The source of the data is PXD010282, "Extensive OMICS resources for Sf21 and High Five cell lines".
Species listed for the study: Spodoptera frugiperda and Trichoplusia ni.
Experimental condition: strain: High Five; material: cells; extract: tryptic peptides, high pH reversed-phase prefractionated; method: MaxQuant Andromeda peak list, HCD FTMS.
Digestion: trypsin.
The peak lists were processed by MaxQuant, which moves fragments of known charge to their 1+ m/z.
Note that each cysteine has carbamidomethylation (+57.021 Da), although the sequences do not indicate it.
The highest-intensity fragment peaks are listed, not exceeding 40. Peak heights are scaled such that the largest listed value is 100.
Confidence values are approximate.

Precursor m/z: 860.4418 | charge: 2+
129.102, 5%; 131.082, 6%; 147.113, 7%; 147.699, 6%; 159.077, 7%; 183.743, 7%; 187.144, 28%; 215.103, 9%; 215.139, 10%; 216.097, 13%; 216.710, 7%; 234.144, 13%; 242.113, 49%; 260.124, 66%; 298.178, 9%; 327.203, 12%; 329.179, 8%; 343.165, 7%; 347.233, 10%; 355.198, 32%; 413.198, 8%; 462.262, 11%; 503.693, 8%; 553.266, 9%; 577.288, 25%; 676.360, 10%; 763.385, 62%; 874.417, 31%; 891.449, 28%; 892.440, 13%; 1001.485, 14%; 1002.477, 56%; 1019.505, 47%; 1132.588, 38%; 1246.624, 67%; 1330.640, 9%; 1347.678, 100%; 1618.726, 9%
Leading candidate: SATITNIQQSVDDLSK (0.99)
Formula: C71H122N20O29
Mass error: +0.2 ppm
Share of listed intensity explained: 88%
Bonds covered: 14 of 15
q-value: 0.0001
From protein: Uncharacterized protein LOC113500711 (LOC113500711, A0A7E5W9S7)
Taxon: Trichoplusia ni
Measured neutral mass: 1718.869 Da
What each peak is: [(1347.678, "y12"), (1246.624, "y11"), (260.124, "b3"), (763.385, "y7"), (1002.477, "y9-NH3"), (242.113, "b3-H2O"), (1019.505, "y9"), (1132.588, "y10"), (355.198, "b4-H2O"), (874.417, "y8-NH3"), (891.449, "y8"), (187.144, "int(TI-CO)"), (577.288, "y5"), (1001.485, "y9-H2O"), (234.144, "y2"), (216.097, "int(TN)"), (462.262, "y4"), (347.233, "y3"), (215.139, "int(TI)"), (676.360, "y6"), (1330.640, "y12-NH3"), (215.103, "int(VD)"), (159.077, "b2"), (147.113, "y1"), (131.082, "a2"), (129.102, "y1-H2O")]